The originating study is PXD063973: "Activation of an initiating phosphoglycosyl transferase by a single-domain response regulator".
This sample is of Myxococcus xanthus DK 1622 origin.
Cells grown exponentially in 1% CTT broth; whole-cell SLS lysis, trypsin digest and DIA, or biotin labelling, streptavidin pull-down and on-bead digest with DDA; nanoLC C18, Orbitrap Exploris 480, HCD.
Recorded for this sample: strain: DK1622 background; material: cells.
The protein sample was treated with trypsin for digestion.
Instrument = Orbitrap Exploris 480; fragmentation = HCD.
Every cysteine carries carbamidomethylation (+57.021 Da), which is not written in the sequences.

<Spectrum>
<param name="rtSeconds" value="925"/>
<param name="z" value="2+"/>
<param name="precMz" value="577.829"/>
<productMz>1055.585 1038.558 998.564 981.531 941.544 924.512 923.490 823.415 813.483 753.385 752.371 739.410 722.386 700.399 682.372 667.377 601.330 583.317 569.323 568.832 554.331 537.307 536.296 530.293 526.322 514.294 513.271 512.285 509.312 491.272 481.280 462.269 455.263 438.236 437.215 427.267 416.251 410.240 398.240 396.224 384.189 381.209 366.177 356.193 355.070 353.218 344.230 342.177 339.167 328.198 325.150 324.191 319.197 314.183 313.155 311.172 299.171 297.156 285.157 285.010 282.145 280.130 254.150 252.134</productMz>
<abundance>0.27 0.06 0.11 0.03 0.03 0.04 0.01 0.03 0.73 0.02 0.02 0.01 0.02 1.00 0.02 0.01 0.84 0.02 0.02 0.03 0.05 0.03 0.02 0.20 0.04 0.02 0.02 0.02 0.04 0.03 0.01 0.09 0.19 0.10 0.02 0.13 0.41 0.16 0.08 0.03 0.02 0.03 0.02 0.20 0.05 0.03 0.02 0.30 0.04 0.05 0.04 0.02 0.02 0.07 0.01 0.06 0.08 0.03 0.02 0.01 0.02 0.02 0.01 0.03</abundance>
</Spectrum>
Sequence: VGGQLVANPTAK, 0.99
Modified residues: none
Molecular formula: C50H87N15O16
Monoisotopic mass: 1153.6455 Da
Matched intensity: 85%
Backbone bonds with an ion: 9 of 11
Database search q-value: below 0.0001
Protein's organism: Myxococcus xanthus
Measured neutral mass: 1153.643 Da
Ion assignments: int(VAN) (285.157), int(GQL) (299.171), a4 (314.183), y3 (319.197), b4-NH3 (325.150), b4 (342.177), int(GGQL) (356.193), int(ANPT) (384.189), y4-H2O (398.240), y4 (416.251), a5 (427.267), b5-NH3 (438.236), b5 (455.263), y9-H2O 2+ (462.269), y10-NH3 2+ (491.272), y5-H2O (512.285), y5-NH3 (513.271), y5 (530.293), b6-NH3 (537.307), b6 (554.331), p-NH3 2+ (569.323), y6-H2O (583.317), y6 (601.330), y7 (700.399), b8-NH3 (722.386), b8 (739.410), y8 (813.483), y9-NH3 (924.512), y9 (941.544), y10-NH3 (981.531), y10 (998.564), y11-NH3 (1038.558), y11 (1055.585)